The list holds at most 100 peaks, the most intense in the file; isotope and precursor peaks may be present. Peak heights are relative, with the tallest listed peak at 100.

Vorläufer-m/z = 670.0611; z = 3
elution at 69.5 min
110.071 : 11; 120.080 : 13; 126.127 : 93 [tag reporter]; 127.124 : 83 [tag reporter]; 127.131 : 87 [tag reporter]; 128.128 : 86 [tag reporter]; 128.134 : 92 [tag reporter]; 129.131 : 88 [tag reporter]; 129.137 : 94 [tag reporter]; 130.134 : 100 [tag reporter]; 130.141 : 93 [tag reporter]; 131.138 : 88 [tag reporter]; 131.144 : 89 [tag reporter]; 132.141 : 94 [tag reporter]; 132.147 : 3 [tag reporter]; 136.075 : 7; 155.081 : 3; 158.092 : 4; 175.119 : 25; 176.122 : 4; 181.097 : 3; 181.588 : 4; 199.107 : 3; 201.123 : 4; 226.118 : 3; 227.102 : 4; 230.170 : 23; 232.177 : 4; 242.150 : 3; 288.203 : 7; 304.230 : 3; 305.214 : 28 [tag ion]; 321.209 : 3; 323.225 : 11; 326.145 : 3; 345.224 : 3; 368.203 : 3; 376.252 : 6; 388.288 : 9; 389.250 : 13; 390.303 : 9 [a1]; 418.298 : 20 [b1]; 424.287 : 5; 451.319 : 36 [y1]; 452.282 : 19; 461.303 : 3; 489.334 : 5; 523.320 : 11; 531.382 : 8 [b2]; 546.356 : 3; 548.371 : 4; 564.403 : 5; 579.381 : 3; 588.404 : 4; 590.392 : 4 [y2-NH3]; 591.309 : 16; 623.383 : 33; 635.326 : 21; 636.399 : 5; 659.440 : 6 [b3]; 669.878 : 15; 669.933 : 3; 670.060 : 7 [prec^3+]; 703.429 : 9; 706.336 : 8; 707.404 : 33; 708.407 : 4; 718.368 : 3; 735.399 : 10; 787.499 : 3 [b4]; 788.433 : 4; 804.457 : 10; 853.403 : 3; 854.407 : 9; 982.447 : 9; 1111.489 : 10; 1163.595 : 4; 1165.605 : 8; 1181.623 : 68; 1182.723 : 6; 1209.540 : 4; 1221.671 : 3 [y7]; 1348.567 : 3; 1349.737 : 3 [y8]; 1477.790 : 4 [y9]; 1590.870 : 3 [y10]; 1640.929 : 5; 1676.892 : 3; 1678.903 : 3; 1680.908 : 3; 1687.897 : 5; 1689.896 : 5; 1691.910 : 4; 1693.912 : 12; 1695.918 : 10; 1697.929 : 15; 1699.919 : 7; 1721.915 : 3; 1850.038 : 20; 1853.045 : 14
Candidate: [TMTpro]-LLQQENEELRK[TMTpro] - fairly high, 90%
Mods: a TMTpro tag on the N-terminus and a TMTpro tag on K11
Formula: C75[13C]14H152N20[15N]4O27
Bonds covered: 5 of 10
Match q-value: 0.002
Organism: Mus musculus
Neutral mass: 2007.161 Da

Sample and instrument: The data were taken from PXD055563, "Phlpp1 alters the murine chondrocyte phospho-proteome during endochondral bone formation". Taxon: Mus musculus. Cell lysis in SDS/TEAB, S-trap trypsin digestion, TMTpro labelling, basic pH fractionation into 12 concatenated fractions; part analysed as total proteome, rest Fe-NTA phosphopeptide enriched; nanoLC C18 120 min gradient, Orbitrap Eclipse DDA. Sample conditions: material: chondrocytes; extract: total protein (unenriched); fraction: 05. The digestion used trypsin.